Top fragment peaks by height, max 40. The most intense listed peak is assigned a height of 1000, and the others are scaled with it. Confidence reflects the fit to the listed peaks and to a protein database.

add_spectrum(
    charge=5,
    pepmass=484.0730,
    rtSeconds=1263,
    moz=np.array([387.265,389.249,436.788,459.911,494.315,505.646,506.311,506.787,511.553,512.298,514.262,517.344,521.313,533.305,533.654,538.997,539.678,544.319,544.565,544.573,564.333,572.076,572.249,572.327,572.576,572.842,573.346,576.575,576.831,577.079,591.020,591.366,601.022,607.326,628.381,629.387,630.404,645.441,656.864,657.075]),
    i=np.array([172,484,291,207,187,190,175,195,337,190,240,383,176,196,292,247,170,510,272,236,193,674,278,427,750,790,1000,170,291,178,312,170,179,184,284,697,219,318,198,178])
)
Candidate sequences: {"(ac)-AEMGSKGVTAGKIASNVQKKLTR": 0.90}
PTMs: acetylation on the N-terminus; Elemental formula: C102H182N32O33S; Error: +0.8 ppm; Matched intensity: 37%; Backbone bonds with an ion: 8 of 22; Source protein: Myc box-dependent-interacting protein 1 (Bin1, O08539); Residues: 2-24; Neutral mass: 2415.329 Da; Stretches of unproven order: A1-K6, G7-V8, T9-K12, A14-N16, V17-Q18, L21-R23
Marked peaks:
389.249,y(3)
517.344,y(4)
645.441,y(5)
436.788,y(7)++
572.842,y(10)++
629.387,y(11)++
538.997,y(15)+++
591.020,y(17)+++
564.333,y(10)-NH3++
573.346,y(10)++ M+1

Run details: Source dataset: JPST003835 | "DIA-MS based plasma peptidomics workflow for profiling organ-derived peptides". The sample analysed here came from Mus musculus. The sample: material: muscle; extract: endogenous peptide extract. These are peptides measured without any protease digest. The instrument in this experiment was timsTOF HT.